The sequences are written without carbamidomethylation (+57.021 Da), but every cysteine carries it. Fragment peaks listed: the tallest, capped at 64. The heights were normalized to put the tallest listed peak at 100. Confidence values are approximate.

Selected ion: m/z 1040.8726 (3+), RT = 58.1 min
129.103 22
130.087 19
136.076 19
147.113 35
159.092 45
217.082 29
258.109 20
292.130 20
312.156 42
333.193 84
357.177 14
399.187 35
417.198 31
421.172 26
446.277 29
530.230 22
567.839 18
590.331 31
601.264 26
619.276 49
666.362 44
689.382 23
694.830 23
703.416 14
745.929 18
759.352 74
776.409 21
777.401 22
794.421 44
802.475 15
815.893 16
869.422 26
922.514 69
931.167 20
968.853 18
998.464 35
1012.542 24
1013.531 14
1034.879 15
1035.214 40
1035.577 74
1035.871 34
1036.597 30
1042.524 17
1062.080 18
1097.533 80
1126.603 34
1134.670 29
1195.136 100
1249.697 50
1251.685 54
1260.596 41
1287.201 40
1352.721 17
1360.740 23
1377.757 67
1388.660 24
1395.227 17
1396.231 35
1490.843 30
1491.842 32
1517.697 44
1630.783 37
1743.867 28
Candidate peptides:
1) DTLSMAIHEVYQELIQDVLKQGYLWK, probability 99%
Elemental formula: C143H222N34O42S
Matched intensity: 87%
Cleavages seen: 22 of 25
Protein: Differentially expressed in FDCP 6 homolog (DEF6, Q9H4E7)
Species: Homo sapiens
Precursor neutral mass: 3119.596 Da
Identified fragments:
mz,ion
1195.136,y19^2
333.193,y2
1097.533,b10
759.352,b13^2
922.514,y7
1377.757,y11
1251.685,y20^2
1249.697,y10
619.276,b6
159.092,imm. W
666.362,y5
1517.697,b13
794.421,y6
312.156,b3-18
1260.596,b11
1035.214,prec-18^3+i
1287.201,y21^2
1630.783,b14
1396.231,y23^2
147.113,y1
399.187,b4-18
998.464,b9
1126.603,y18^2
1491.842,y12+i
417.198,b4
1490.843,y12
217.082,b2
446.277,y3
1134.670,y9
1743.867,b15
869.422,b8
601.264,b6-18
421.172,internal YQE
1012.542,y16^2
1388.660,b12
1360.740,y11-17
689.382,y11^2
694.830,b12^2
129.103,y1-18
530.230,b5-18
777.401,y6-17
258.109,internal QE
292.130,internal YQ
136.076,imm. Y
130.087,y1-17
745.929,y12^2
567.839,y9^2
968.853,y24^3
1062.080,y17^2
1352.721,y22^2
815.893,b14^2
1034.879,prec-18^3
357.177,internal IQD

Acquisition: Sample origin: Homo sapiens. Protease: trypsin. Fragmentation was carried out by HCD.